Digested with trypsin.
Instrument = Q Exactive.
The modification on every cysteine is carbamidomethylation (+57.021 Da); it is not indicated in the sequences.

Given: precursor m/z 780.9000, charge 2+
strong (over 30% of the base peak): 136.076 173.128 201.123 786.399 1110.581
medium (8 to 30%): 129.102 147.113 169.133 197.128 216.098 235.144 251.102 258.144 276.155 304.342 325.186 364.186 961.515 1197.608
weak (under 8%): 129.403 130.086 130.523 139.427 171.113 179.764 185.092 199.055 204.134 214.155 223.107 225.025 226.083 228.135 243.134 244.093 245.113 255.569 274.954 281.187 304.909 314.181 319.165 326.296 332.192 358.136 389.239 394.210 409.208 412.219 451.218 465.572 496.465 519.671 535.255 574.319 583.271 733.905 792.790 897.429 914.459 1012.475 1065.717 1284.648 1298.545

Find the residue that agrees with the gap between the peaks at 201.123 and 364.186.
Measured gap 163.063 versus residue mass 163.063: a match to tyrosine (Y).

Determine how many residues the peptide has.
Peptide length = 14 residues.

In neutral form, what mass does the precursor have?
Neutral mass = 2 × (m/z − 1.00728) = 1559.785 Da.

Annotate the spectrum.
136.08 (imm Y), 786.40 (y7), 173.13 (a2), 1110.58 (y10), 201.12 (b2), 197.13 (internal PV), 325.19 (internal PVQ), 129.10 (y1-H2O), 251.10 (internal YS), 147.11 (y1), 169.13 (internal PV-CO), 364.19 (b3), 1197.61 (y11), 204.13 (y2), 130.09 (y1-NH3), 583.27 (internal PDIEQ), 574.32 (y5), 897.43 (y8-NH3), 412.22 (internal SPVQ), 332.19 (y3), 228.14 (internal VQ), 243.13 (internal IE), 914.46 (y8), 185.09 (internal SP), 314.18 (y3-H2O), 223.11 (internal YS-CO), 451.22 (b4)

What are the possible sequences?
SLYSPVQPDIEQGK, secure, 99%

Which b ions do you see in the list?
b2, b3 and b4.

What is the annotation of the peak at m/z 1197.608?
That's y11 at m/z 1197.608, in other words the last 11 residues (SPVQPDIEQGK), charge 1+.